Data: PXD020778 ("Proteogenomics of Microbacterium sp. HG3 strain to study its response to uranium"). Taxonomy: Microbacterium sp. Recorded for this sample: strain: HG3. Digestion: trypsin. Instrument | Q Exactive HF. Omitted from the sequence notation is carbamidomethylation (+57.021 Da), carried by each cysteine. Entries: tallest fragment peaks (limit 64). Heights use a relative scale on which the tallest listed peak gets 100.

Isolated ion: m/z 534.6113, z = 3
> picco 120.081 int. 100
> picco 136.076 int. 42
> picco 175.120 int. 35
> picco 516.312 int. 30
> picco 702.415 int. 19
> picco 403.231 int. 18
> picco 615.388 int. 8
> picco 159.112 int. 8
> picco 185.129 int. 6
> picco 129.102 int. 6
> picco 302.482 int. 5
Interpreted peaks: {"y1 +R": 175.120, "y3 +LD": 403.231, "y4 +L": 516.312, "y5 +V": 615.388, "y6 +S": 702.415, "b2 +IA": 185.129, "immonium F": 120.081, "immonium Y": 136.076}
Possible identities:
1. IAEEFYFSVLLDR (prob. 0.99)
PTMs: none; Calculated monoisotopic mass: 1600.8137 Da; Error: -1.0 ppm; Backbone bonds with an ion: 6 of 12; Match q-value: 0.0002; Measured neutral mass: 1600.812 Da; Order taken from the database: I1-A2, E3-F7, L11-D12